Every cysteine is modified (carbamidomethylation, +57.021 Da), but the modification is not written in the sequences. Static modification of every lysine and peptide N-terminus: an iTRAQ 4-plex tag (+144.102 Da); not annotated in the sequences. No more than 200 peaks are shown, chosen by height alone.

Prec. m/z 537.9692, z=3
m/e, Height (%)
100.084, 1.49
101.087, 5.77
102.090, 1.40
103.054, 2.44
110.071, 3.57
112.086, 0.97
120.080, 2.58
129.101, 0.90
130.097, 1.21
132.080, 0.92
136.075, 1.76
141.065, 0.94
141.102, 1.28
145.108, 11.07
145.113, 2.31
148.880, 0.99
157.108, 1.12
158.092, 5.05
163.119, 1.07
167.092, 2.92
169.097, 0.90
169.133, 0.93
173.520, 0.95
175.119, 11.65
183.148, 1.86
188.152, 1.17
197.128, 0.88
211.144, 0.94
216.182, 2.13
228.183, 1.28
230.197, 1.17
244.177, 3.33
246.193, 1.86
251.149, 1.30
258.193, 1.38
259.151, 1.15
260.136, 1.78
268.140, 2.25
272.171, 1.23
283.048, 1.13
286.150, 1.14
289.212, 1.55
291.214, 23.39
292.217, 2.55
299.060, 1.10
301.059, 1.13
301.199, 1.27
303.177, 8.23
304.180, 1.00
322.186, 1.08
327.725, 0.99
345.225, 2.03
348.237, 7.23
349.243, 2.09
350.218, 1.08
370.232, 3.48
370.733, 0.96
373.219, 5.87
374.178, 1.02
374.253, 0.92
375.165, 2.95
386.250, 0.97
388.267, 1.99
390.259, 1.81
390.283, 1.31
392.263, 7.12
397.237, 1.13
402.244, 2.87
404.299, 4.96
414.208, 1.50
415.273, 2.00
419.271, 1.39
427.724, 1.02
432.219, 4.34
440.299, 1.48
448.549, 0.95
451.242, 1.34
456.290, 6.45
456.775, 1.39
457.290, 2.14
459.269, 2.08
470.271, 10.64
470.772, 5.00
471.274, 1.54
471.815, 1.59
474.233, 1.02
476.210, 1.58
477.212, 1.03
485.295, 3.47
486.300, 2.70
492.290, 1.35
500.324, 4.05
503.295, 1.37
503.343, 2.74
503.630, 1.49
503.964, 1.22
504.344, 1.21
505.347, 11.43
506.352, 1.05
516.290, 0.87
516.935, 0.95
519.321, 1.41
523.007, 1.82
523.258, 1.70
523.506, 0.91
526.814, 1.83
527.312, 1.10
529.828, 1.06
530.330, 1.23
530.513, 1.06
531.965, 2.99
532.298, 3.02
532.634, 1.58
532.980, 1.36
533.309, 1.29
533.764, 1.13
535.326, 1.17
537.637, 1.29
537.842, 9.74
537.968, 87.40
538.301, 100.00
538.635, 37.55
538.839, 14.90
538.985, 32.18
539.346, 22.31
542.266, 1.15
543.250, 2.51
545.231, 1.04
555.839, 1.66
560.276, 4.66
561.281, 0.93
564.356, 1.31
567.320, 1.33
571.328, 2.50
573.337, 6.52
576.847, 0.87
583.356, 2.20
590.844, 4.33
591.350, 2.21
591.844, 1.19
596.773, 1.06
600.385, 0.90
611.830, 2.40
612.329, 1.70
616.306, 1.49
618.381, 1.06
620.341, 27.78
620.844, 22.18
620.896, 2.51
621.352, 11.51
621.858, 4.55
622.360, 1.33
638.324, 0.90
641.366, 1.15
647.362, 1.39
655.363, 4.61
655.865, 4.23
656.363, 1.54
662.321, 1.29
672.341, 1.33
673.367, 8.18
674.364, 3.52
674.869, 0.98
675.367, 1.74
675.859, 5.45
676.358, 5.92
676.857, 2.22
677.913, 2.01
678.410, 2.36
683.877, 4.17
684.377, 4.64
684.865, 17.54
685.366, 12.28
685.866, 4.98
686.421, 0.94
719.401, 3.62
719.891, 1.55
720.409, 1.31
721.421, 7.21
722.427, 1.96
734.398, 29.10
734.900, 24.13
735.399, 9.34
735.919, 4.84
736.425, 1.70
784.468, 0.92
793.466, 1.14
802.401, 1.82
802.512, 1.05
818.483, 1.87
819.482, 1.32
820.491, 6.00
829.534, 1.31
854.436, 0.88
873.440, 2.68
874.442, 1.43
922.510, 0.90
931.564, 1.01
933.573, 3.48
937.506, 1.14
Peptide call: VEPLRAELQEGAR - 0.99
Modified residues: only the fixed ones
Chemical formula: C66[13C]3H118N21[15N]O22
Calculated monoisotopic mass: 1610.8862 Da
Precursor error: -0.3 ppm
Matched intensity: 52%
Backbone bonds with an ion: 12 of 12
Source protein: Apolipoprotein A-I (APOA1, P02647)
Location: 143-155
Protein's organism: Homo sapiens
Peak identities: y1 at 175.119; y3 at 303.177; y4 at 432.219; y5 at 560.276; y6 at 673.367; y7 at 802.401; y8 at 873.440; y11^2 at 620.341; y12^2 at 684.865; b1 at 244.177; b2 at 373.219; b3 at 470.271; b4 at 583.356; b5^2 at 370.232; b8^2 at 526.814; b9^2 at 590.844; b10^2 at 655.363; b11^2 at 683.877; y1-H2O at 157.108; y1-NH3 at 158.092; y3-NH3 at 286.150; y4-H2O at 414.208; y5-H2O at 542.266; y5-NH3 at 543.250; y11-NH3^2 at 611.830; y12-H2O^2 at 675.859; b6-NH3 at 793.466; b6-NH3^2 at 397.237; b7-NH3 at 922.510; a1 at 216.182; a2 at 345.225; p-H2O^3 at 531.965; p^3 at 537.968; internal PLRAE at 567.320; imm(R-NH3) at 112.086; cleaved tag at 145.108; y3 13C at 304.180; b5^2 13C at 370.733; b3 13C at 471.274; b8^2 13C at 527.312; p-H2O^3 13C at 532.298; p-H2O^3 13C2 at 532.634; p^3 13C at 538.301; p^3 13C2 at 538.635; y5 13C at 561.281; b9^2 13C at 591.350; y11-NH3^2 13C at 612.329; y11^2 13C at 620.844; b10^2 13C at 655.865; b10^2 13C2 at 656.363; y6 13C at 674.364; y6 13C2 at 675.367; y12-H2O^2 13C at 676.358; y12-H2O^2 13C2 at 676.857; b11^2 13C at 684.377; y12^2 13C at 685.366; y12^2 13C2 at 685.866; y8 13C at 874.442

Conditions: Material from Homo sapiens was analysed. Recorded for this sample: material: brain vessel tissue; groups in itraq mix: control and three intracranial aneurysm subgroups (pooled). Proteolysis was carried out with trypsin. Run on LTQ Orbitrap, fragmented with HCD.